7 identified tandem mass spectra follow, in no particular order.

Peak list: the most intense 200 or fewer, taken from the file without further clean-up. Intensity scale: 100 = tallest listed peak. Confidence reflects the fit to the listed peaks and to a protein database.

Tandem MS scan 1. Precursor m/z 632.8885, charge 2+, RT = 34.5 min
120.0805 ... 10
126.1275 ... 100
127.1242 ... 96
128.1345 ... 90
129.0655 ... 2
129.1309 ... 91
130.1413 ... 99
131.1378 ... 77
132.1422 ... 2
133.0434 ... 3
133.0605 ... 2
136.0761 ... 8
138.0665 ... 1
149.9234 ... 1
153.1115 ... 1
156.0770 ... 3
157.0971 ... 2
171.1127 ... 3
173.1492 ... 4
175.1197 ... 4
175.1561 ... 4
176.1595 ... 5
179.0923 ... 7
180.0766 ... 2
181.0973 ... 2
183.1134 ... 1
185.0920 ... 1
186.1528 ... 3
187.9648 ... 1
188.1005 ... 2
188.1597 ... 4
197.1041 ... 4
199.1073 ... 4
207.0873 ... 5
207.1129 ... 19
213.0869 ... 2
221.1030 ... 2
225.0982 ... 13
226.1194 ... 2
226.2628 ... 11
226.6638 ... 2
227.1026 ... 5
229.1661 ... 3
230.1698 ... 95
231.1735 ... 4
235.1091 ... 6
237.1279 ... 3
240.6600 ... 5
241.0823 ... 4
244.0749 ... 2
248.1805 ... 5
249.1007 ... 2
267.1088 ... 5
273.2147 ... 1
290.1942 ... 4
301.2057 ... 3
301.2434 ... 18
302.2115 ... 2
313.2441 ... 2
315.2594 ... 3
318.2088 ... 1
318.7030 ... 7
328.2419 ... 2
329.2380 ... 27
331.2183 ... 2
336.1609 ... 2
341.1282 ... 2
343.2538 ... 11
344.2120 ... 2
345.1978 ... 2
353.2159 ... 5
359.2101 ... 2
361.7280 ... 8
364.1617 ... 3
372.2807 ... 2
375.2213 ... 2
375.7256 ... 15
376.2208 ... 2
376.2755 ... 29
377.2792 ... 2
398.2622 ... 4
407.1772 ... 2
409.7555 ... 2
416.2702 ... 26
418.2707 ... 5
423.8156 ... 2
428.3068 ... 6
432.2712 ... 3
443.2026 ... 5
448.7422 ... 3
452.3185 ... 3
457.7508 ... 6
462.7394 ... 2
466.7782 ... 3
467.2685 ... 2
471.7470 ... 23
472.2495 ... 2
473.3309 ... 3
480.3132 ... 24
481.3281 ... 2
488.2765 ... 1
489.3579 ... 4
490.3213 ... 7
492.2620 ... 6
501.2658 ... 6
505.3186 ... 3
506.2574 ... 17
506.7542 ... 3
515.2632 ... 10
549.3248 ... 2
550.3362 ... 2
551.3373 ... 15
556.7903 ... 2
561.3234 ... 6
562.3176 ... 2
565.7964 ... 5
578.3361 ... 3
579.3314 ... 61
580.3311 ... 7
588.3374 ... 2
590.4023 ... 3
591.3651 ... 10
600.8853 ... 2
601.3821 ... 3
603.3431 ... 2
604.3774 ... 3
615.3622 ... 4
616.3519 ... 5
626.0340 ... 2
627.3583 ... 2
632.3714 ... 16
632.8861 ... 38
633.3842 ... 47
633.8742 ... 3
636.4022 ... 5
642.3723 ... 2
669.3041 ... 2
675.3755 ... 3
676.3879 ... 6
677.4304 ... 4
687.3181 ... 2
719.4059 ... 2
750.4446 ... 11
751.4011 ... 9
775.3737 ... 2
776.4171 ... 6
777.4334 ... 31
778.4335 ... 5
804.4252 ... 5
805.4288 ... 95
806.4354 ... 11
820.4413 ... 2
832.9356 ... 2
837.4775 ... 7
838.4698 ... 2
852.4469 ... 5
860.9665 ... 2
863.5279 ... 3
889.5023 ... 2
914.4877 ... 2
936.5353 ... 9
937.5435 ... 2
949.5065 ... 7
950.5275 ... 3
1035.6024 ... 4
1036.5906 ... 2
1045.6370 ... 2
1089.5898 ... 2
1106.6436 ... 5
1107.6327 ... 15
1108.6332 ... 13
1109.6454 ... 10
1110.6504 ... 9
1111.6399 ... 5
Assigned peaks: 376.2755 = y1 +K(tmt); 489.3579 = y2 +L; 590.4023 = y3 +T; 677.4304 = y4 +S; 837.4775 = y5 +C(cam); 936.5353 = y6 +V; 329.2380 = b1 +(tmt)-V; 428.3068 = b2 +V; 588.3374 = b3 +C(cam); 675.3755 = b4 +S; 776.4171 = b5 +T; 889.5023 = b6 +L; 820.4413 = y5-NH3; 301.2434 = a1; 632.8861 = p++; 133.0434 = imm. C(cam); 230.1698 = intact tag; 126.1275 = reporter; 127.1242 = reporter; 128.1345 = reporter; 129.1309 = reporter; 130.1413 = reporter; 131.1378 = reporter; 132.1422 = reporter 13C; 231.1735 = intact tag 13C; 377.2792 = y1 13C; 633.3842 = p++ 13C; 937.5435 = y6 13C
Leading candidate: (tmt)-VVC(cam)STLK(tmt) (90%)

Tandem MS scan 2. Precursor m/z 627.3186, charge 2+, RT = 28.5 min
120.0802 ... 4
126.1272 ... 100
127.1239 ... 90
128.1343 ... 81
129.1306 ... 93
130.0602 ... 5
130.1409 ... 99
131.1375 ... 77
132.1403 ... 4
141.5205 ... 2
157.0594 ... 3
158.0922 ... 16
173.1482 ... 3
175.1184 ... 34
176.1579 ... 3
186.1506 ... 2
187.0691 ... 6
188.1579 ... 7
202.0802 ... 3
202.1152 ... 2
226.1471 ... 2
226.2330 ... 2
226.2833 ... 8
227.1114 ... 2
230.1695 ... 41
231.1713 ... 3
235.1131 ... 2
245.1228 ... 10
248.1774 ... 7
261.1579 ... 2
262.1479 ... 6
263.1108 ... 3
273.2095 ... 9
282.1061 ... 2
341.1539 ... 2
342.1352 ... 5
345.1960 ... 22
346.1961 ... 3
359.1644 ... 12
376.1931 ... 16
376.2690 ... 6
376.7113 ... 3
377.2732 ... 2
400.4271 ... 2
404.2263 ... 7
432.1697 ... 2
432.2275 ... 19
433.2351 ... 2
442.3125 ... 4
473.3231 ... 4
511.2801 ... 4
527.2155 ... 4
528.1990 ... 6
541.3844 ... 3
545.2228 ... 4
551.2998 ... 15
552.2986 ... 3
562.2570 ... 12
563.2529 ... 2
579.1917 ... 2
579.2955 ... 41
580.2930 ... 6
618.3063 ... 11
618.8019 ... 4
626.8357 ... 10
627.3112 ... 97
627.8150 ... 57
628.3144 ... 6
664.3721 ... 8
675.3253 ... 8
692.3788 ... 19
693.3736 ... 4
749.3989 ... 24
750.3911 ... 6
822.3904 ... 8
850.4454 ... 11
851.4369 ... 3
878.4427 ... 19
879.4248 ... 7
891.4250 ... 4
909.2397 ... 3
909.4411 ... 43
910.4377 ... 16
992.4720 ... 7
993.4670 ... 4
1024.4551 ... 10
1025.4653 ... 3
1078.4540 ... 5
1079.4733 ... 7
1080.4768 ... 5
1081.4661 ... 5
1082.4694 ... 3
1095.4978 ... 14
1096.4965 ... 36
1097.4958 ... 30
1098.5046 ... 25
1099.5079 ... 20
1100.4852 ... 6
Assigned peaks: 175.1184 = y1 +R; 262.1479 = y2 +S; 376.1931 = y3 +N; 562.2570 = y5 +GE; 909.4411 = y8 +SFI; 345.1960 = b1 +(tmt)-D; 432.2275 = b2 +S; 579.2955 = b3 +F; 692.3788 = b4 +I; 749.3989 = b5 +G; 878.4427 = b6 +E; 158.0922 = y1-NH3; 245.1228 = y2-NH3; 359.1644 = y3-NH3; 891.4250 = y8-H2O; 551.2998 = a3; 850.4454 = a6; 618.3063 = p-H2O++; 187.0691 = internal-GE; 202.0802 = internal-NS; 261.1579 = internal-FI; 120.0802 = imm. F; 230.1695 = intact tag; 126.1272 = reporter; 127.1239 = reporter; 128.1343 = reporter; 129.1306 = reporter; 130.1409 = reporter; 131.1375 = reporter; 132.1403 = reporter 13C; 231.1713 = intact tag 13C; 346.1961 = b1 13C; 433.2351 = b2 13C; 552.2986 = a3 13C; 910.4377 = y8 13C
Leading candidate: (tmt)-DSFIGENSR (99%)

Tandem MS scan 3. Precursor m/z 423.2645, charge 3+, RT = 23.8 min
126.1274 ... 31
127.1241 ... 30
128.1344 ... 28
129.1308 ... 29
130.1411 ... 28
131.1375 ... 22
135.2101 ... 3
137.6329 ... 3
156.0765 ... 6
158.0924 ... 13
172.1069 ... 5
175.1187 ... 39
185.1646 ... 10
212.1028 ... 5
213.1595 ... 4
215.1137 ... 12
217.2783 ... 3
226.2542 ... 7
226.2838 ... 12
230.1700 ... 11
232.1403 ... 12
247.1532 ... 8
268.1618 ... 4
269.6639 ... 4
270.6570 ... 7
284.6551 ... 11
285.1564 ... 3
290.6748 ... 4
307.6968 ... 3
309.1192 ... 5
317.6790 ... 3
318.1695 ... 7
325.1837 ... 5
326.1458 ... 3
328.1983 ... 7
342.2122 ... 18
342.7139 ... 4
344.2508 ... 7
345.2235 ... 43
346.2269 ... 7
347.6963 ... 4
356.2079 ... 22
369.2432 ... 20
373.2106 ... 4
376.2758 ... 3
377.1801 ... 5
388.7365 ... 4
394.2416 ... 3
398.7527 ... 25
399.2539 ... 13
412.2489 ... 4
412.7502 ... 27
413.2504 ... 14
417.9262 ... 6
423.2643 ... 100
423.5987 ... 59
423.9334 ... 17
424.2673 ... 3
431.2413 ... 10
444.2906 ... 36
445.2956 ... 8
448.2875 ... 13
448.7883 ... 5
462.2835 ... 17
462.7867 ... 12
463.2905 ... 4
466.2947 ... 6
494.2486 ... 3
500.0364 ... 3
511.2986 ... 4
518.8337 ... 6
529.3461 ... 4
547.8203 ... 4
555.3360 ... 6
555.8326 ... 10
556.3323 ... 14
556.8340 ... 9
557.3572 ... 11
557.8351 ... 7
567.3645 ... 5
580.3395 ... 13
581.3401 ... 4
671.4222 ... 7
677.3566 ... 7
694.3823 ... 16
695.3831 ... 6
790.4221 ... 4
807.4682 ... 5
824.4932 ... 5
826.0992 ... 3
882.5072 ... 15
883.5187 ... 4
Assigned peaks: 175.1187 = y1 +R; 232.1403 = y2 +G; 345.2235 = y3 +I; 444.2906 = y4 +V; 671.4222 = y6 +NL; 882.5072 = y8 +PN; 356.2079 = b4++; 824.4932 = b5 +L; 412.7502 = b5++; 462.2835 = b6++ +V; 158.0924 = y1-NH3; 215.1137 = y2-NH3; 328.1983 = y3-NH3; 466.2947 = b2-NH3; 580.3395 = b3-NH3; 290.6748 = b3-NH3++; 694.3823 = b4-NH3; 347.6963 = b4-NH3++; 807.4682 = b5-NH3; 423.2643 = p+++; 185.1646 = internal-LV-CO; 212.1028 = internal-PN; 213.1595 = internal-LV; 326.1458 = internal-PNN; 230.1700 = intact tag; 126.1274 = reporter; 127.1241 = reporter; 128.1344 = reporter; 129.1308 = reporter; 130.1411 = reporter; 131.1375 = reporter; 346.2269 = y3 13C; 413.2504 = b5++ 13C; 423.5987 = p+++ 13C; 423.9334 = p+++ 13C2; 424.2673 = p+++ 13C3; 445.2956 = y4 13C; 462.7867 = b6++ 13C; 463.2905 = b6++ 13C2; 581.3401 = b3-NH3 13C; 695.3831 = b4-NH3 13C
Leading candidate: (tmt)-RPNNLVIGR (99%)

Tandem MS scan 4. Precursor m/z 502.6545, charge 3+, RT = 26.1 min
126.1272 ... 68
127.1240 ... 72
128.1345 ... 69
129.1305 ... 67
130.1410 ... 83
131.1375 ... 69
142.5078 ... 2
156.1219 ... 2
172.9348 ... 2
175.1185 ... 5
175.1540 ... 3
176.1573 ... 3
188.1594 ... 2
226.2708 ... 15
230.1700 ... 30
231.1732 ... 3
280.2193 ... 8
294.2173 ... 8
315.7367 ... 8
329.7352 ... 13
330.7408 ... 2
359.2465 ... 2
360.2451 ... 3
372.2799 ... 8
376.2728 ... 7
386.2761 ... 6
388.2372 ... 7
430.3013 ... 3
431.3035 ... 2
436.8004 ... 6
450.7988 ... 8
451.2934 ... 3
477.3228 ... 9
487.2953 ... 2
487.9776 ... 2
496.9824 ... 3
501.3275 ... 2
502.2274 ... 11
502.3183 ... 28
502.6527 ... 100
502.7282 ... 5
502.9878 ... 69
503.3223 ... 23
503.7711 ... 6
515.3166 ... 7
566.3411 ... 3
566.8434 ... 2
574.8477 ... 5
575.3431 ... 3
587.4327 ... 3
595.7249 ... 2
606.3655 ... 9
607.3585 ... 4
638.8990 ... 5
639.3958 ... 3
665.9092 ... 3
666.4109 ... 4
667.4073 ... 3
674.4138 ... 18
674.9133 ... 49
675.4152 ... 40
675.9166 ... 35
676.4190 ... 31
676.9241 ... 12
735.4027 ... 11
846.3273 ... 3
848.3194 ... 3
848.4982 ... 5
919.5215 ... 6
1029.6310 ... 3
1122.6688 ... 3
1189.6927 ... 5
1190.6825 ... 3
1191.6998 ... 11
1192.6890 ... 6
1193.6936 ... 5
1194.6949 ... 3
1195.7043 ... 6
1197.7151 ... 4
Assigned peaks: 376.2728 = y1 +K(tmt); 477.3228 = y2 +T; 606.3655 = y3 +E; 735.4027 = y4 +E; 848.4982 = y5 +L; 919.5215 = y6 +A; 587.4327 = b1 +(tmt)-K(tmt); 294.2173 = b1++; 329.7352 = b2++ +A; 386.2761 = b3++ +L; 450.7988 = b4++ +E; 1029.6310 = b5 +E; 515.3166 = b5++; 359.2465 = y1-NH3; 496.9824 = p-NH3+++; 502.6527 = p+++; 230.1700 = intact tag; 126.1272 = reporter; 127.1240 = reporter; 128.1345 = reporter; 129.1305 = reporter; 130.1410 = reporter; 131.1375 = reporter; 231.1732 = intact tag 13C; 502.9878 = p+++ 13C; 503.3223 = p+++ 13C2
Leading candidate: (tmt)-K(tmt)ALEETK(tmt) (99%)

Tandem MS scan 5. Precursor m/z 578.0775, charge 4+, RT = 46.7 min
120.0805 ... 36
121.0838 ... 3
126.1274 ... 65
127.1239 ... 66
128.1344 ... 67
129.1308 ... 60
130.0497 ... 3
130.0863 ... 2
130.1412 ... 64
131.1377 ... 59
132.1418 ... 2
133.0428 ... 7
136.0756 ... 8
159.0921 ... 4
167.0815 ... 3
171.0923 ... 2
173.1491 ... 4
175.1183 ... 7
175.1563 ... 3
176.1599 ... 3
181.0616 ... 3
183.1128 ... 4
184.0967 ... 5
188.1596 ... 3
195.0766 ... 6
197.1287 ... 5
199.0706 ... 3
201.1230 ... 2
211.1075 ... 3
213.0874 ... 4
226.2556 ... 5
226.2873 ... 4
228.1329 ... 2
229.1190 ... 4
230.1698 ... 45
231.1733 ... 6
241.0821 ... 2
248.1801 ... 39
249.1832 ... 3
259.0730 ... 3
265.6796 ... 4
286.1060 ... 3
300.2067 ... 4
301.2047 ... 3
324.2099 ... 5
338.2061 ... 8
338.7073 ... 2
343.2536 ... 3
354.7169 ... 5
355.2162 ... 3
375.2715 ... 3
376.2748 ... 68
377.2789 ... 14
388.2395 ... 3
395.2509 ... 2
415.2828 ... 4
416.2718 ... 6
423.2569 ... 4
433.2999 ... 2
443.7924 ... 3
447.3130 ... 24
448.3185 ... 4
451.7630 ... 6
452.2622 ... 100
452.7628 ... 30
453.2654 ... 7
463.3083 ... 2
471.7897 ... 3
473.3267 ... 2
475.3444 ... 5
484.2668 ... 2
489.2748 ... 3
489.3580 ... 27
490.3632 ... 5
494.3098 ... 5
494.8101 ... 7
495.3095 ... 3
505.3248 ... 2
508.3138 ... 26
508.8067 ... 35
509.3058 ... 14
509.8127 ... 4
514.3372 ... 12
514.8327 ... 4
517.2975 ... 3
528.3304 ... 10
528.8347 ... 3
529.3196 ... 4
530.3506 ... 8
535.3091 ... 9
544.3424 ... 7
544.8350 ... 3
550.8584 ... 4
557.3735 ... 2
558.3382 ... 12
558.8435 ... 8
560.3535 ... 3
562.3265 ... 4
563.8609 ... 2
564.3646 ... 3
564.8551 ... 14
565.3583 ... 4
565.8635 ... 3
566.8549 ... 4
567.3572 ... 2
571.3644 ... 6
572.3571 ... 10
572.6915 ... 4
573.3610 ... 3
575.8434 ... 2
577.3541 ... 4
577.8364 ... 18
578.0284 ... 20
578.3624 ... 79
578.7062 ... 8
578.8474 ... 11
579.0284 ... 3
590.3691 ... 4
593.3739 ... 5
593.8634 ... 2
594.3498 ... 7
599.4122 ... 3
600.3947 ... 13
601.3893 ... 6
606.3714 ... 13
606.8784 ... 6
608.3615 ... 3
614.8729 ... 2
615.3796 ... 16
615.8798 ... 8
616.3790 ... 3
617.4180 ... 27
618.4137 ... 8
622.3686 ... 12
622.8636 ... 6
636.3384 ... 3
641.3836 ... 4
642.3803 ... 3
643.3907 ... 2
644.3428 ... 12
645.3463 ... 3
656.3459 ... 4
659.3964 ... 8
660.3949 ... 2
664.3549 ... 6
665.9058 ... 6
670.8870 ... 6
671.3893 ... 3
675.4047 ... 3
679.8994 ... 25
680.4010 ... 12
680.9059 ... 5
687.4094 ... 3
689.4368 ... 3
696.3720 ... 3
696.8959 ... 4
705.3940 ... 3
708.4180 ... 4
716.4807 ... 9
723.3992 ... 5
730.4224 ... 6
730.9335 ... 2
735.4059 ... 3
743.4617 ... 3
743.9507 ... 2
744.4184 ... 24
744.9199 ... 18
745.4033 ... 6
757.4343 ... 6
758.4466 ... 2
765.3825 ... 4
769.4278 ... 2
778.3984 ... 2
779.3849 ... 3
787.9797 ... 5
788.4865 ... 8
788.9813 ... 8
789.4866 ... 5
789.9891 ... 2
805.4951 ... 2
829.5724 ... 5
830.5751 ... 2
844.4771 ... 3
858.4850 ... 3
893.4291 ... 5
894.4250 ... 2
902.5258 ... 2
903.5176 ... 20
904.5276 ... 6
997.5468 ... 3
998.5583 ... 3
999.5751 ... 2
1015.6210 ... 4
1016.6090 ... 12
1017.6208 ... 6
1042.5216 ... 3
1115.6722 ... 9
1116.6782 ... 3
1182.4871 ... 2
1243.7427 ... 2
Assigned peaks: 376.2748 = y1 +K(tmt); 447.3130 = y2 +A; 594.3498 = y3 +M(ox); 723.3992 = y4 +E; 415.2828 = b3++ +(tmt)-K(tmt)LE; 443.7924 = b4++ +G; 1015.6210 = b5 +E; 508.3138 = b5++; 564.8551 = b6++ +L; 615.3796 = b7++ +T; 679.8994 = b8++ +E; 744.4184 = b9++ +E; 858.4850 = b11++ +VE; 530.3506 = y3-CH4SO; 659.3964 = y4-CH4SO; 606.3714 = b7-H2O++; 230.1698 = intact tag; 126.1274 = reporter; 127.1239 = reporter; 128.1344 = reporter; 129.1308 = reporter; 130.1412 = reporter; 131.1377 = reporter; 132.1418 = reporter 13C; 231.1733 = intact tag 13C; 377.2789 = y1 13C; 448.3185 = y2 13C; 565.3583 = b6++ 13C; 565.8635 = b6++ 13C2; 606.8784 = b7-H2O++ 13C; 615.8798 = b7++ 13C; 616.3790 = b7++ 13C2; 660.3949 = y4-CH4SO 13C; 680.4010 = b8++ 13C; 680.9059 = b8++ 13C2; 744.9199 = b9++ 13C
Leading candidate: (tmt)-K(tmt)LEGELTEEVEM(ox)AK(tmt) (99%)

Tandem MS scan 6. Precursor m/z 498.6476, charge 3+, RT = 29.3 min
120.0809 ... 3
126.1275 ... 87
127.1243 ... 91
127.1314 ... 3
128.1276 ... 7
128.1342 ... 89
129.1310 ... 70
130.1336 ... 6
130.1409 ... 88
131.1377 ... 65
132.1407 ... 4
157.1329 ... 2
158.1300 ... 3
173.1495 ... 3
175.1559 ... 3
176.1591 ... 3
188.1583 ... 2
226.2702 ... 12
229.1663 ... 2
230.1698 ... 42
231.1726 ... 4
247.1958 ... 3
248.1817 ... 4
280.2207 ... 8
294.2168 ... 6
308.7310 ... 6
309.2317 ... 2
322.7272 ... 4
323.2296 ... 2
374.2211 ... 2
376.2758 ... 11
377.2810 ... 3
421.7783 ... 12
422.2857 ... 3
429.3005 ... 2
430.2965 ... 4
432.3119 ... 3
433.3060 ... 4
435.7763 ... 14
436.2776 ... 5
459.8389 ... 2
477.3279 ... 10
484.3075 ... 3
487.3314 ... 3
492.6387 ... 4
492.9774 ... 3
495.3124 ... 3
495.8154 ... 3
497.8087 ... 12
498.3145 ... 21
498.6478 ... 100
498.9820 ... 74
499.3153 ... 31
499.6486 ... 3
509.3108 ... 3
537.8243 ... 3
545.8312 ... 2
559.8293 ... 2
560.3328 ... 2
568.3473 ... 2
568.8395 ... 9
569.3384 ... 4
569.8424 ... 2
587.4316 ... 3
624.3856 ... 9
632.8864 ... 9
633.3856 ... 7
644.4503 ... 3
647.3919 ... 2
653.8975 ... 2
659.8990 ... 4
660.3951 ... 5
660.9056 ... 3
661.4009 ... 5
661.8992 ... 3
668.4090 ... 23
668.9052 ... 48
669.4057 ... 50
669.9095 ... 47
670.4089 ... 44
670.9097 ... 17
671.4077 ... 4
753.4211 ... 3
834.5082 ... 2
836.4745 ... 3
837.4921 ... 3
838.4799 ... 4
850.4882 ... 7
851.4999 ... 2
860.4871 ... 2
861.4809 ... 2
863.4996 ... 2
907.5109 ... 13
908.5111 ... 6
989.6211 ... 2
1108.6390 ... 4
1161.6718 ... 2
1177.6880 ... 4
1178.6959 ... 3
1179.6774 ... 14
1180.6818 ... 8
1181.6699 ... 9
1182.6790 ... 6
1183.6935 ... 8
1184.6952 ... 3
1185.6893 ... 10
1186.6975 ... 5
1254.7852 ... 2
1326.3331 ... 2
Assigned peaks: 376.2758 = y1 +K(tmt); 477.3279 = y2 +T; 624.3856 = y3 +F; 753.4211 = y4 +E; 850.4882 = y5 +P; 907.5109 = y6 +G; 587.4316 = b1 +(tmt)-K(tmt); 294.2168 = b1++; 644.4503 = b2 +G; 322.7272 = b2++; 435.7763 = b4++ +PE; 509.3108 = b5++ +F; 559.8293 = b6++ +T; 492.6387 = p-H2O+++; 498.6478 = p+++; 120.0809 = imm. F; 230.1698 = intact tag; 126.1275 = reporter; 127.1243 = reporter; 127.1314 = reporter; 128.1276 = reporter; 128.1342 = reporter; 129.1310 = reporter; 130.1336 = reporter; 130.1409 = reporter; 131.1377 = reporter; 132.1407 = reporter 13C; 231.1726 = intact tag 13C; 323.2296 = b2++ 13C; 377.2810 = y1 13C; 436.2776 = b4++ 13C; 492.9774 = p-H2O+++ 13C; 498.9820 = p+++ 13C; 499.3153 = p+++ 13C2; 499.6486 = p+++ 13C3; 560.3328 = b6++ 13C; 908.5111 = y6 13C
Leading candidate: (tmt)-K(tmt)GPEFTK(tmt) (99%)

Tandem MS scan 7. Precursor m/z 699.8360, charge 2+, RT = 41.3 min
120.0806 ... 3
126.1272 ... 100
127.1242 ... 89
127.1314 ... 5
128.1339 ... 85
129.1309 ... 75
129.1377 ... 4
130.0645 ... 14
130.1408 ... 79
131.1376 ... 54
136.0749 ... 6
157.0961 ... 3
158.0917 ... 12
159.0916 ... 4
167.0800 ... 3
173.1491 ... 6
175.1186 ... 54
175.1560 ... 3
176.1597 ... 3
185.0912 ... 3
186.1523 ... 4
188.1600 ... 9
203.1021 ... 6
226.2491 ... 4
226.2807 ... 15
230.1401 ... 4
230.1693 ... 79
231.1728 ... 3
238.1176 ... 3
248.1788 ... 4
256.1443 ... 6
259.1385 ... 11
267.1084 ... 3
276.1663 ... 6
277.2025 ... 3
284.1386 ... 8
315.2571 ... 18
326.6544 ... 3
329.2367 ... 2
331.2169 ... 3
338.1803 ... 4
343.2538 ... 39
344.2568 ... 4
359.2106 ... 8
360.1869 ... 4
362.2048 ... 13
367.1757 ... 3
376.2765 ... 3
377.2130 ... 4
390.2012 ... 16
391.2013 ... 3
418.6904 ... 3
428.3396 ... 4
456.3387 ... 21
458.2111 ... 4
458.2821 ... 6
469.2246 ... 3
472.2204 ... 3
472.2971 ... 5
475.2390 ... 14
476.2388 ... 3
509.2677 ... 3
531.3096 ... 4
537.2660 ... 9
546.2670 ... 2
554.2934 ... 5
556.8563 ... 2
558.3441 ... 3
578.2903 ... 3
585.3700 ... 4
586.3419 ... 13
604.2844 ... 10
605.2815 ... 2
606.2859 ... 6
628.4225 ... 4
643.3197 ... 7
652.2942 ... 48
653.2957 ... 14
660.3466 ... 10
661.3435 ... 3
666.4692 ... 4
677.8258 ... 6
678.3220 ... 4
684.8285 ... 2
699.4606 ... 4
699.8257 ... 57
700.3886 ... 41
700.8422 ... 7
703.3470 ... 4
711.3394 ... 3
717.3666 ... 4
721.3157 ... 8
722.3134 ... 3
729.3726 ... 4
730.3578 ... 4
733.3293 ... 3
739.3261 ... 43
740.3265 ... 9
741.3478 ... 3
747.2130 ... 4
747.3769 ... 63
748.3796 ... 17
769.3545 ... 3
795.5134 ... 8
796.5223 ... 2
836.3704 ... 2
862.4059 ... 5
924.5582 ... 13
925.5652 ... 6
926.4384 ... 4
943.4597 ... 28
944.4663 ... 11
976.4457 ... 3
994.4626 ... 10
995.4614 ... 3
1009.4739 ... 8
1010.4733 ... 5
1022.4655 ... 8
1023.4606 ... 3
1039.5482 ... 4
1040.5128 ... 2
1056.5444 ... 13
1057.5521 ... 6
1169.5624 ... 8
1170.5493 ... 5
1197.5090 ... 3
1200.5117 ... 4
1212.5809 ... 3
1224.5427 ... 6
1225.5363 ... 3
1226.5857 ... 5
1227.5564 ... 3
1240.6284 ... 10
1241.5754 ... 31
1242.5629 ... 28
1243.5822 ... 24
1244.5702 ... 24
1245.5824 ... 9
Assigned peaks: 175.1186 = y1 +R; 276.1663 = y2 +T; 377.2130 = y3 +T; 660.3466 = y5 +PW; 747.3769 = y6 +S; 862.4059 = y7 +D; 1009.4739 = y8 +F; 390.2012 = b1 +(tmt)-C(cam); 537.2660 = b2 +F; 652.2942 = b3 +D; 739.3261 = b4 +S; 836.3704 = b5 +P; 1022.4655 = b6 +W; 1224.5427 = b8 +TT; 158.0917 = y1-NH3; 259.1385 = y2-NH3; 360.1869 = y3-NH3; 546.2670 = y4-NH3; 643.3197 = y5-NH3; 729.3726 = y6-H2O; 730.3578 = y6-NH3; 721.3157 = b4-H2O; 362.2048 = a1; 509.2677 = a2; 994.4626 = a6; 472.2204 = internal-SPWT; 120.0806 = imm. F; 159.0916 = imm. W; 230.1693 = intact tag; 126.1272 = reporter; 127.1242 = reporter; 127.1314 = reporter; 128.1339 = reporter; 129.1309 = reporter; 129.1377 = reporter; 130.1408 = reporter; 131.1376 = reporter; 231.1728 = intact tag 13C; 391.2013 = b1 13C; 653.2957 = b3 13C; 722.3134 = b4-H2O 13C; 740.3265 = b4 13C; 748.3796 = y6 13C; 995.4614 = a6 13C; 1010.4733 = y8 13C; 1023.4606 = b6 13C; 1225.5363 = b8 13C
Leading candidate: (tmt)-C(cam)FDSPWTTR (99%)

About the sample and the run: The biological source of the sample is Homo sapiens. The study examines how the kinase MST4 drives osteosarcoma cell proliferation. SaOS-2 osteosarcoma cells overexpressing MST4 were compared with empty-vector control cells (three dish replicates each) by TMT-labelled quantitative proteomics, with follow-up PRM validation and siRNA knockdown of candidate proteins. Sample details: strain: SaOS-2; material: osteosarcoma cells; tmt mix: MST4 overexpression and empty vector control, three replicates each. Proteolysis was carried out with trypsin. Data were collected with HCD fragmentation on Orbitrap Fusion.